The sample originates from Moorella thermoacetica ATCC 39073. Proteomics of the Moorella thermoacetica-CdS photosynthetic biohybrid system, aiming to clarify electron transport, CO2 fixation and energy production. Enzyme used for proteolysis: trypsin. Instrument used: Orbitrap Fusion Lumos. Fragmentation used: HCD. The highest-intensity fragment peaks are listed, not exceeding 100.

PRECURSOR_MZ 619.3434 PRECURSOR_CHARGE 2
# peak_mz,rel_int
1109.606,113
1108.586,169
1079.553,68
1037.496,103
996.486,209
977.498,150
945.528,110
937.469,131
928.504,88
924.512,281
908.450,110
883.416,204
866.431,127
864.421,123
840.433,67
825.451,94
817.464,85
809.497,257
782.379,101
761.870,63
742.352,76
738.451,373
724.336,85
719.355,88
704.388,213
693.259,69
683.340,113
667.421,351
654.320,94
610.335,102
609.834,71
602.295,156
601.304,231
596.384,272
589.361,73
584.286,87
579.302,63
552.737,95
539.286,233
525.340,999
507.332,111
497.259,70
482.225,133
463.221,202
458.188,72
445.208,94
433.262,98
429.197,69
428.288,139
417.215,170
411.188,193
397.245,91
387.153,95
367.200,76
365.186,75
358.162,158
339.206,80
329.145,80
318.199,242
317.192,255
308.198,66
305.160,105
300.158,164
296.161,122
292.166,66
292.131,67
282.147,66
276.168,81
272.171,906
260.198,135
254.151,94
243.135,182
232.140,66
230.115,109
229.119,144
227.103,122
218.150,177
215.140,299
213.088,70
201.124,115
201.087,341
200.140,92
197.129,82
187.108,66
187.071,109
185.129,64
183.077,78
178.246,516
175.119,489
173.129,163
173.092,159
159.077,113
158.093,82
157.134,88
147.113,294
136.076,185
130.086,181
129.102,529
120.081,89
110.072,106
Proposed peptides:
1) EALDAAAAPPIAK	99%
Modified residues: none
Elemental formula: C55H92N14O18
Calculated mass: 1236.6714 Da
Error: +0.7 ppm
Matched intensity: 35%
Measured neutral mass: 1236.672 Da
Order taken from the database: E1-A2, P10-I11
Peak annotations: 129.102 y1-H2O, 130.086 y1-NH3, 147.113 y1, 173.092 a2, 183.077 b2-H2O, 200.140 y2-H2O, 201.087 b2, 201.124 y2-NH3, 218.150 y2, 296.161 b3-H2O, 300.158 int ALD, 308.198 int PPI, 329.145 int DAAA, 411.188 b4-H2O, 428.288 y4, 429.197 b4, 482.225 b5-H2O, 525.340 y5, 596.384 y6, 610.335 precursor-H2O++, 667.421 y7, 738.451 y8, 809.497 y9, 924.512 y10